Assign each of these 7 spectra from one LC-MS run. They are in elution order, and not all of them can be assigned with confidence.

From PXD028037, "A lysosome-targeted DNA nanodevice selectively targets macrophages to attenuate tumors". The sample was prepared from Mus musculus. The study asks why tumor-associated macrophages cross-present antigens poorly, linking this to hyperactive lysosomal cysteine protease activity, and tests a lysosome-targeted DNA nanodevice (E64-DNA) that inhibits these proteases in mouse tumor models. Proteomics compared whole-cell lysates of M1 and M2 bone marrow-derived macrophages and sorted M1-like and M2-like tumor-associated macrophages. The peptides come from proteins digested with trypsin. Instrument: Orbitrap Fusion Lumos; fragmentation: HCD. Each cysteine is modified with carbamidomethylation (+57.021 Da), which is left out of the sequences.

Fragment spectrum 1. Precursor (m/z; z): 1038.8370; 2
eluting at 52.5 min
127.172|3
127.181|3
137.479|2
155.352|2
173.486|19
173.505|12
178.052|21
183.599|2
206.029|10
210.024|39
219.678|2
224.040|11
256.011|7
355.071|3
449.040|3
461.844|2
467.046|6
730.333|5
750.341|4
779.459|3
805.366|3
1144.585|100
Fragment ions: no assignments
Call: no peptide assigned

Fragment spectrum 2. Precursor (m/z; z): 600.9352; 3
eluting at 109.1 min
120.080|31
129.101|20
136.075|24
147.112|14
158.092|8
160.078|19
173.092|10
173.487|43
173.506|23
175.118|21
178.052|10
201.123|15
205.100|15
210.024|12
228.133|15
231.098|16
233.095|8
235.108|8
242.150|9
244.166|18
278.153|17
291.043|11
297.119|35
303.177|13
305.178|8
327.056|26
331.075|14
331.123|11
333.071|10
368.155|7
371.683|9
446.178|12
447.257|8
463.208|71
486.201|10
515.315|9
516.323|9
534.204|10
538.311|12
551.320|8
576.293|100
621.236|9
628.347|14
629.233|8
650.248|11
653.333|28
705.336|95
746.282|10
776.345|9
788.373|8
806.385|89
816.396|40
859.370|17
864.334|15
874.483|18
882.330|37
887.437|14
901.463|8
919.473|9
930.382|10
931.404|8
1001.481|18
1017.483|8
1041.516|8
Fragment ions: no assignments
Call: no confident match

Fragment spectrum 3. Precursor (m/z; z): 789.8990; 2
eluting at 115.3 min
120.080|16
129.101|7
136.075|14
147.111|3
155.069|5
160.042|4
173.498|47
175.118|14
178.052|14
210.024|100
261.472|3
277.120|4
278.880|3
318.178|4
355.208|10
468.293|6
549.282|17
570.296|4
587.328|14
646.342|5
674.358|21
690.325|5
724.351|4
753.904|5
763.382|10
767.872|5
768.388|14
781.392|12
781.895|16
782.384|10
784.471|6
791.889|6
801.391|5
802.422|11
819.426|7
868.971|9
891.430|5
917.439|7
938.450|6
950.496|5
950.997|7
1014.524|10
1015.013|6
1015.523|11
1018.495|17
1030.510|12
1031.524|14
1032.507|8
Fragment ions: no assignments
Call: no peptide assigned

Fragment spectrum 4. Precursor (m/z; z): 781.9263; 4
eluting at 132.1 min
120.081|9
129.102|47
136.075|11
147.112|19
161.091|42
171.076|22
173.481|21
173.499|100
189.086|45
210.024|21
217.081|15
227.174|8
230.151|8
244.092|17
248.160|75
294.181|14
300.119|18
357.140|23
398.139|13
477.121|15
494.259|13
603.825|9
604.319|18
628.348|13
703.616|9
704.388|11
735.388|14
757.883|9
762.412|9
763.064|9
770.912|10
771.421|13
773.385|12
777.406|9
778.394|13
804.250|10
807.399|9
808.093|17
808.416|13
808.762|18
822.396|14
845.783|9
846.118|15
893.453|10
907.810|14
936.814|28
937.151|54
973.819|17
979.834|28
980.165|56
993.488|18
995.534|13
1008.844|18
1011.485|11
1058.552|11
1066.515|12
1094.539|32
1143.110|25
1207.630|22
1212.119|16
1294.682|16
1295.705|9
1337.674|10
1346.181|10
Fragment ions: no assignments
Call: no confident match

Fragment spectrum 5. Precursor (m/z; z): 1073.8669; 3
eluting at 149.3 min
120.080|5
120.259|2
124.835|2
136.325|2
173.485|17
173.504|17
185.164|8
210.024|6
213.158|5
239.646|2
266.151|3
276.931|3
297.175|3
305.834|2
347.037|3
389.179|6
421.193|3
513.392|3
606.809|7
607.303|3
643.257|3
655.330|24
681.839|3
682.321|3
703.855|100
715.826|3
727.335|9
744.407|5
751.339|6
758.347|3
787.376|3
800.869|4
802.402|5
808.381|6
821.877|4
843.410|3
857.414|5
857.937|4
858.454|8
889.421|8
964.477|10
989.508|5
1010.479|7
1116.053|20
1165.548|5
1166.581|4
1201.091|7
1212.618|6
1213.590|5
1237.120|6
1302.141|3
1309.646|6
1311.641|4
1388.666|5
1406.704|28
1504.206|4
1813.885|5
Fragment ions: no assignments
Call: no peptide assigned

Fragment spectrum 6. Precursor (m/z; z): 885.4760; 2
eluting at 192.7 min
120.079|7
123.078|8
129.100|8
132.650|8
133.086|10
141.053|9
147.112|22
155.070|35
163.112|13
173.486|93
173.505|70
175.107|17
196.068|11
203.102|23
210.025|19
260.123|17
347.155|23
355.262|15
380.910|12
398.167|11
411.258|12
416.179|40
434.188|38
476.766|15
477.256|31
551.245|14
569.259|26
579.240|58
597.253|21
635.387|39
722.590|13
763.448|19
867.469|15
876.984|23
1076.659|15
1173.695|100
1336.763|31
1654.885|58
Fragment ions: no assignments
Call: not identified

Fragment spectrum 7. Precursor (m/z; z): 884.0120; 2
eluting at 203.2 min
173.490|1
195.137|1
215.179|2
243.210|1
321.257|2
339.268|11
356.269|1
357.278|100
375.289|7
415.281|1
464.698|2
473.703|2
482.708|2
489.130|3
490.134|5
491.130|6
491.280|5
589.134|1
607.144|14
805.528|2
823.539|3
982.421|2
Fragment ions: no assignments
Call: unidentified